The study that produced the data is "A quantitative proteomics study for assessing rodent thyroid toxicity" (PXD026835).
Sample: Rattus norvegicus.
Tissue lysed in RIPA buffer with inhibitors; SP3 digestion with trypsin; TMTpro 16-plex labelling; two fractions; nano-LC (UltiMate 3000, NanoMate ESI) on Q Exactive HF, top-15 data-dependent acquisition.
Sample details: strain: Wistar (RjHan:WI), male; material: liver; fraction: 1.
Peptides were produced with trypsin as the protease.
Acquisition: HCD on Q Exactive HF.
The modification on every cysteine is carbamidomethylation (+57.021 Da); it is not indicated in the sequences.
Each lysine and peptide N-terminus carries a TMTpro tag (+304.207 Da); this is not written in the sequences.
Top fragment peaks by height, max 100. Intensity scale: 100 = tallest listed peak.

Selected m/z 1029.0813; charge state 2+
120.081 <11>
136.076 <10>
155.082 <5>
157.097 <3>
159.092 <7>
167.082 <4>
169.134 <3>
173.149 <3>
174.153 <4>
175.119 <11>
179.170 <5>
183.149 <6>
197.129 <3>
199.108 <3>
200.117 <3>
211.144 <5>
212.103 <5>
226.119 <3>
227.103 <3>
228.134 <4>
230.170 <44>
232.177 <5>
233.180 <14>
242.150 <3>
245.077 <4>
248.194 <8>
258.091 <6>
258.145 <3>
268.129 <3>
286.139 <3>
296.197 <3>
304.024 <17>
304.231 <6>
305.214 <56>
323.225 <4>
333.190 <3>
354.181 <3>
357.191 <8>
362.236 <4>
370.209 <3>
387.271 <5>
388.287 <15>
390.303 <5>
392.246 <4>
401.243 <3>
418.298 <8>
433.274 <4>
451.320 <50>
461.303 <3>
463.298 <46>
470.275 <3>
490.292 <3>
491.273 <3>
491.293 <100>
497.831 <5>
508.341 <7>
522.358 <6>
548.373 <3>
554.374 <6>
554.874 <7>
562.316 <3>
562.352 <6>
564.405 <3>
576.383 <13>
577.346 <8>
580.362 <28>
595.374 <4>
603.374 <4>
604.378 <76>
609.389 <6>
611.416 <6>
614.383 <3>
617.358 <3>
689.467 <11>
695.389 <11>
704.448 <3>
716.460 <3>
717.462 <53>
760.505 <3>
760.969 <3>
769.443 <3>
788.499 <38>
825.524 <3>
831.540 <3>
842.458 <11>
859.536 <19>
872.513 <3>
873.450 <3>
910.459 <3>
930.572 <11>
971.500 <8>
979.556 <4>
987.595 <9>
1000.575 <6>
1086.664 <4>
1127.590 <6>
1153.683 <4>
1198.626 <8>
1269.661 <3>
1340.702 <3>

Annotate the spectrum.
- b1, 491.293
- b2, 604.378
- intact tag, 305.214
- b3, 717.462
- y1, 451.320
- a1, 463.298
- b4, 788.499
- y2, 580.362
- b5, 859.536
- a2, 576.383
- b6, 930.572
- imm(F), 120.081
- y3, 695.389
- a3, 689.467
- y4, 842.458
- b7, 987.595
- y5, 971.500
- y8, 1198.626
- imm(W), 159.092
- y7, 1127.590
- y2-H2O, 562.352
- internal DE, 245.077
- internal AGV, 228.134
- b8, 1086.664
- y10, 1340.702
- internal GVE-H2O, 268.129
- a5, 831.540
- a4, 760.505
- y9, 1269.661
- internal GVE, 286.139
- internal GV, 157.097

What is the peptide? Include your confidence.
{"WLLAAAGVEFDEK": "99%"}

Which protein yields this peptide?
Glutathione S-transferase alpha-1 (Gsta1, P00502), residues 21 to 33 (shared; other genes: 1).

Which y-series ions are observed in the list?
y1, y2, y3, y4, y5, y7, y8, y9 and y10.

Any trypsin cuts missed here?
No missed sites.

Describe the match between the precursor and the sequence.
Since the calculated m/z is 1029.0818, the error works out to -0.5 ppm.